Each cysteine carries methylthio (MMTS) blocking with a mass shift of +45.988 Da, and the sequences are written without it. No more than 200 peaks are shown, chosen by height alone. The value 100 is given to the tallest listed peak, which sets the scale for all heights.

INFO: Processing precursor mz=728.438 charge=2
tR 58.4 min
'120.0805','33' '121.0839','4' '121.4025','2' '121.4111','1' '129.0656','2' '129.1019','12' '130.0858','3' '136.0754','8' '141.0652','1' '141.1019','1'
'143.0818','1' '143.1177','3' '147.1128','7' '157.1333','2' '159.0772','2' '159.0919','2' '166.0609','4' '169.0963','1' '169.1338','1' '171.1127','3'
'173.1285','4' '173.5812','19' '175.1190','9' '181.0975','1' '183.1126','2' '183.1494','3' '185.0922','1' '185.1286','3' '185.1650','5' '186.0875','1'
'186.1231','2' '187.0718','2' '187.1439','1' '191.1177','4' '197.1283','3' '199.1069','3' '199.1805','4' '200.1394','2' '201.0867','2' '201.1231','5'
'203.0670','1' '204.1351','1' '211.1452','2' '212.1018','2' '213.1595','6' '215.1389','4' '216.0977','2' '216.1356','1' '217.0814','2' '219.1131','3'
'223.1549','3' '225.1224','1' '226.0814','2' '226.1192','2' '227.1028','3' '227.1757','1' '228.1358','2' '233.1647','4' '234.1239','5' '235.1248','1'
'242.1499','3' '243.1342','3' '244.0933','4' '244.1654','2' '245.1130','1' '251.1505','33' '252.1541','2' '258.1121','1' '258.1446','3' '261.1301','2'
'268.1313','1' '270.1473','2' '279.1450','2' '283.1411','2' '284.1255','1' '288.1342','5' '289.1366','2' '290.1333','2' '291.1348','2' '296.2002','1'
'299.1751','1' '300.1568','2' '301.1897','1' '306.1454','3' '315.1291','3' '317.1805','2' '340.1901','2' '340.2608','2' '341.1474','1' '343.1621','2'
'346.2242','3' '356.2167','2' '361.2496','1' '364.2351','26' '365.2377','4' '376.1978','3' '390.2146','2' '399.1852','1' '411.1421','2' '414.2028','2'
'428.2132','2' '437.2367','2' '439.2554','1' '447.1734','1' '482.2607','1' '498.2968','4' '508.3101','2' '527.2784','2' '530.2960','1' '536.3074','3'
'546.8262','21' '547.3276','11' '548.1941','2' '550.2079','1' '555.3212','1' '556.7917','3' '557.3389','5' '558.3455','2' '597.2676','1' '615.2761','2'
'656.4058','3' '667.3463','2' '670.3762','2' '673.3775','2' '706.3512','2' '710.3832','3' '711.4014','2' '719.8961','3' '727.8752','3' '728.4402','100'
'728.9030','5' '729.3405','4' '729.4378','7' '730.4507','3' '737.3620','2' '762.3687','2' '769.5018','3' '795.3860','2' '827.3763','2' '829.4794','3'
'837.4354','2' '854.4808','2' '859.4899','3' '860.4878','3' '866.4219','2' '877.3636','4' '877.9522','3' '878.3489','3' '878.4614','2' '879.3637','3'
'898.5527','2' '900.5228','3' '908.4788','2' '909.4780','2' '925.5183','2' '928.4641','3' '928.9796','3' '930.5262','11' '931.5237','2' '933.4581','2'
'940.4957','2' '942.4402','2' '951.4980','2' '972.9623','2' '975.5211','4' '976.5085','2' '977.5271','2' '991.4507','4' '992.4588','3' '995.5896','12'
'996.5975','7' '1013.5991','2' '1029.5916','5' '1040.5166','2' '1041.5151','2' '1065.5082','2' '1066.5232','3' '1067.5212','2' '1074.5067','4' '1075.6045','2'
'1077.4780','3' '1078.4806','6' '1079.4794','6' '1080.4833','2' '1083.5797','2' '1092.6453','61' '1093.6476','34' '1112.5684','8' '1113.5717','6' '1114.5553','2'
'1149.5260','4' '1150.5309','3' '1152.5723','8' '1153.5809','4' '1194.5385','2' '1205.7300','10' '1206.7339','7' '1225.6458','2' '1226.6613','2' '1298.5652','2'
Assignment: LHLPPEIVPATLR
Conf.: 99%
Modifications: none
Theoretical neutral mass: 1454.8609 Da
Bonds covered: 7 of 12
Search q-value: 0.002
Precursor neutral mass: 1454.861 Da
Residues whose order the peaks leave open: L1-H2, P5-E6, P9-L12
Interpreted peaks:
ion	m/z
y1	175.1190
a2	223.1549
b2	251.1505
b2 M+1	252.1541
int(PAT)	270.1473
int(PEI)	340.1901
b3-H2O	346.2242
b3	364.2351
b3 M+1	365.2377
int(LPPE)	437.2367
int(PEIV)	439.2554
y9^2	498.2968
int(PPEIV)	536.3074
y10^2	546.8262
y10^2 M+1	547.3276
y5	557.3389
y5 M+1	558.3455
y6	656.4058
precursor^2	728.4402
y7	769.5018
y9	995.5896
y9 M+1	996.5975
y10-NH3	1075.6045
y10	1092.6453
y10 M+1	1093.6476
y11	1205.7300
y11 M+1	1206.7339

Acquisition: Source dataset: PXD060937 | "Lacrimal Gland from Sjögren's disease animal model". The analysed material came from Mus musculus. Sample conditions: material: lacrimal gland; strain: BALB/c; health: healthy control; time: 38 weeks of age; extract: urea lysate, S-Trap tryptic digest. The protein sample was treated with trypsin for digestion. Mass spectrometer Orbitrap Fusion ETD, fragmentation HCD.